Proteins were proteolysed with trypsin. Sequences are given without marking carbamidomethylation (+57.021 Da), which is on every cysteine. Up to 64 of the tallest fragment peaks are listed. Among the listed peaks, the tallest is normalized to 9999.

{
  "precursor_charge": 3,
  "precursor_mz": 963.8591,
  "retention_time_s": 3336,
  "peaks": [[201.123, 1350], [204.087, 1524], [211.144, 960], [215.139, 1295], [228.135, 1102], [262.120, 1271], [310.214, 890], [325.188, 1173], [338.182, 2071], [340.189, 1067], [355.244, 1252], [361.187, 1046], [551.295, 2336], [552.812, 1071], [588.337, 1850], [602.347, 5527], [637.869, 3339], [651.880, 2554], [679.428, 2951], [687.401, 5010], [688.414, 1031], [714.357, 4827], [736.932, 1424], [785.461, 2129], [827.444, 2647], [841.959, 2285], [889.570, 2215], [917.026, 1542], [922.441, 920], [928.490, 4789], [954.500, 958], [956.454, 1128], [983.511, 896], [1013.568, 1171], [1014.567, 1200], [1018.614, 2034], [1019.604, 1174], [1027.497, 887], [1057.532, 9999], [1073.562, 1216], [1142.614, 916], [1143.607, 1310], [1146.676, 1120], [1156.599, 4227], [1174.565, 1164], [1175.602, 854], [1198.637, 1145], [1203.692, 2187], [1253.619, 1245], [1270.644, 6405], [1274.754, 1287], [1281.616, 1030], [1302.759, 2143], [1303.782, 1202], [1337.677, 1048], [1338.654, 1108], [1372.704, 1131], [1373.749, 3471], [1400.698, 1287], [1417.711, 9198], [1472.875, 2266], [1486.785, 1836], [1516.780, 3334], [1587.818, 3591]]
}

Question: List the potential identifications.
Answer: VVRPGGLPIEQGVAVFNVETLYNVYR
P(correct): 0.99

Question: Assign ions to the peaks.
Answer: {"211.144": "internal-LP", "215.139": "internal-TL", "228.135": "internal-GGL", "262.120": "internal-FN", "325.188": "internal-PGGL", "338.182": "y2", "340.189": "internal-PIE", "355.244": "b3", "361.187": "internal-VFN", "551.295": "y4", "602.347": "b12^2+", "651.880": "b13^2+", "679.428": "b7", "687.401": "b14^2+", "714.357": "y5", "736.932": "b15^2+", "827.444": "y6", "889.570": "b9", "917.026": "b18^2+", "928.490": "y7", "1018.614": "b10", "1057.532": "y8", "1146.676": "b11", "1156.599": "y9", "1203.692": "b12", "1253.619": "y10-NH3", "1270.644": "y10", "1274.754": "a13", "1302.759": "b13", "1400.698": "y11-NH3", "1417.711": "y11", "1472.875": "b15", "1516.780": "y12", "1587.818": "y13"}

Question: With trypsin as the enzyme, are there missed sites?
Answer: None were missed.

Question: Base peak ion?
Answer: m/z 1057.532 = y8; the last 8 residues (ETLYNVYR), charge 1+.

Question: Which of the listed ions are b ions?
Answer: b3, b7, b9, b10, b11, b12, b13, b14, b15 and b18.

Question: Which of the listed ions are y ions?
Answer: y2, y4, y5, y6, y7, y8, y9, y10, y11, y12 and y13.